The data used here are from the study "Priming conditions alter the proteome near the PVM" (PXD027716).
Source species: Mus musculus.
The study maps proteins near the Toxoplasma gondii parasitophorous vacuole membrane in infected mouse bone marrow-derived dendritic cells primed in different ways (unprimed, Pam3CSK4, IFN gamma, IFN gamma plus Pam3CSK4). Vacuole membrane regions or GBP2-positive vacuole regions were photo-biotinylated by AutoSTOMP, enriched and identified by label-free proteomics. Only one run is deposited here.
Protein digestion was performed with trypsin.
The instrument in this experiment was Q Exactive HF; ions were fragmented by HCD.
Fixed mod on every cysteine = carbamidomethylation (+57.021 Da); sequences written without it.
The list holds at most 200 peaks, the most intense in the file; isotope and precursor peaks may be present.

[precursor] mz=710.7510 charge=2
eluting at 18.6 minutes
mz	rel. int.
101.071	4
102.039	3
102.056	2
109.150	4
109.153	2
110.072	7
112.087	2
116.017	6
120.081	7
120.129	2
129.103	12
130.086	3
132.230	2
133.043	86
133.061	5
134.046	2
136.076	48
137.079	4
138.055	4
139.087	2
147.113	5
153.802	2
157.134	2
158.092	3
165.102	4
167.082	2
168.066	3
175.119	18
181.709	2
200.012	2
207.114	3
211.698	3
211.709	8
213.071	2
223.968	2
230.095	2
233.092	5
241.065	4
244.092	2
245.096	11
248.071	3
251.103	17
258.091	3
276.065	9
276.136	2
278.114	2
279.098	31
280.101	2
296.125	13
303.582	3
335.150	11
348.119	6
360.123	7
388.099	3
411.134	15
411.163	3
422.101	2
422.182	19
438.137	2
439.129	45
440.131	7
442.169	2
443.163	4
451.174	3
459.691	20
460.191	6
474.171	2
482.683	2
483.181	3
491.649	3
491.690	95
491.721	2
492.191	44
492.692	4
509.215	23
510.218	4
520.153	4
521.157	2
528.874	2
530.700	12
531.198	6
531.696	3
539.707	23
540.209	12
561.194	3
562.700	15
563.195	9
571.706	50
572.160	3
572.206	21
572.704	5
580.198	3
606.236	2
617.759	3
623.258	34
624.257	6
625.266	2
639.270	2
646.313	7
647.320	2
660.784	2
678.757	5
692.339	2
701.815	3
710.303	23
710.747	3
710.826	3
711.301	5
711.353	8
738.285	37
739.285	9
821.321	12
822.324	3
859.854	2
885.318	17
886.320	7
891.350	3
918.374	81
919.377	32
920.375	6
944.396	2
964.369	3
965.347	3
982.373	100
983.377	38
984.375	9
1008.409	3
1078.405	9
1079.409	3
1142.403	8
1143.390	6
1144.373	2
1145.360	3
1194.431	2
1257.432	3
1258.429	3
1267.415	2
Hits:
  YDCPM[Oxidation]DNSSCR: 99%
PTMs: oxidation on M5
Monoisotopic mass: 1419.4853 Da
Bonds covered: 10 of 10
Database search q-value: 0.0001
Organism: Mus musculus
Identified fragments: 982.37 [y8], 491.69 [y8^2+], 133.04 [imm(C(cam))], 918.37 [y8-64], 571.71 [y9^2+], 136.08 [imm(Y)], 439.13 [b3], 492.19 [y8^2+ 13C], 983.38 [y8 13C], 738.29 [y6], 623.26 [y5], 919.38 [y8-64 13C], 279.10 [b2], 509.22 [y4], 539.71 [y9-64^2+], 572.21 [y9^2+ 13C], 459.69 [y8-64^2+], 422.18 [y3], 175.12 [y1], 251.10 [a2], 885.32 [y7], 562.70 [y9-18^2+], 411.13 [a3], 821.32 [y7-64], 540.21 [y9-64^2+ 13C], 245.10 [internal PM[Oxidation]], 335.15 [y2], 276.07 [internal DC], 984.38 [y8 13C2], 1078.41 [y9-64], 563.20 [y9-17^2+], 739.29 [y6 13C], 1142.40 [y9], 360.12 [internal PM[Oxidation]D], 886.32 [y7 13C], 440.13 [b3 13C], 624.26 [y5 13C], 920.38 [y8-64 13C2], 460.19 [y8-64^2+ 13C], 572.70 [y9^2+ 13C2], 678.76 [prec-64^2+], 443.16 [y7^2+], 492.69 [y8^2+ 13C2], 520.15 [internal DCPM[Oxidation]], 510.22 [y4 13C], 137.08 [imm(Y) 13C], 1257.43 [y10], 964.37 [y8-18], 411.16 [y7-64^2+], 822.32 [y7-64 13C], 965.35 [y8-17], 1079.41 [y9-64 13C], 258.09 [internal CP], 158.09 [y1-17], 710.75 [prec^2+], 483.18 [y8-17^2+], 248.07 [internal SC], 1258.43 [y10 13C], 280.10 [b2 13C], 625.27 [y5 13C2], 606.24 [y5-17], 482.68 [y8-18^2+], 112.09 [imm(R-17)], 230.10 [internal CP-28], 521.16 [internal DCPM[Oxidation] 13C], 134.05 [imm(C(cam)) 13C]